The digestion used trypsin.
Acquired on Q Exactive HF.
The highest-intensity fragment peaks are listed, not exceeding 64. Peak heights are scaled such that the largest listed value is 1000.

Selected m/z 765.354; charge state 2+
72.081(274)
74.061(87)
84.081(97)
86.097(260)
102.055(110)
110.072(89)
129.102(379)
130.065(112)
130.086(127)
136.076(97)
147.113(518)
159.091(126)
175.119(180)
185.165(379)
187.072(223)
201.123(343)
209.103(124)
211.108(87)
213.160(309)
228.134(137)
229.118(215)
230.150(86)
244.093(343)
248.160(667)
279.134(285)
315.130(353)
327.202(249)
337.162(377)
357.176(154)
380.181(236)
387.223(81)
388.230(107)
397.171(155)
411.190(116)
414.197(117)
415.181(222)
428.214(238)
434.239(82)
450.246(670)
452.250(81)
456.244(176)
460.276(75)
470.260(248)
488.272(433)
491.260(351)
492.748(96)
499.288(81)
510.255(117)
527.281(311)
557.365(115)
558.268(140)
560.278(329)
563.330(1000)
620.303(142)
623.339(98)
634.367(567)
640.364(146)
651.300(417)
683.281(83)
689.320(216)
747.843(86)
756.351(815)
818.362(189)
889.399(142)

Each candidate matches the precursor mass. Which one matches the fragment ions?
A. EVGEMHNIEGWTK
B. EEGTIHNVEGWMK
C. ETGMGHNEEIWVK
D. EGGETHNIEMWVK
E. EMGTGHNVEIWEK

Choice A (EVGEMHNIEGWTK). Matched b and y ions by option: 11 for A, 1 for B, 1 for C, 3 for D and 1 for E.

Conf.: 99%
Assignments:
imm. V 72.081
imm. T 74.061
imm. K-NH3 84.081
imm. L/I 86.097
a1 102.055
imm. H 110.072
y1-H2O 129.102
y1-NH3 130.086
y1 147.113
imm. W 159.091
a2 201.123
b2-H2O 211.108
b2 229.118
y2-H2O 230.150
y2 248.160
internal NIE 357.176
b4-H2O 397.171
internal NIEG 414.197
b4 415.181
y3 434.239
y4 491.260
y8^2 492.748
y9^2 558.268
y5 620.303
y11^2 651.300
b6 683.281
parent-H2O^2 756.351
Likely also present: VLNEALAEEGDNVR, 2+, precursor 764.88. Ions: y1 175.119, b2 213.160, b3 327.202, y3 388.230, b4 456.244, b5 527.281, y5 560.278, b6 640.364, y6 689.320, y7 818.362, y8 889.399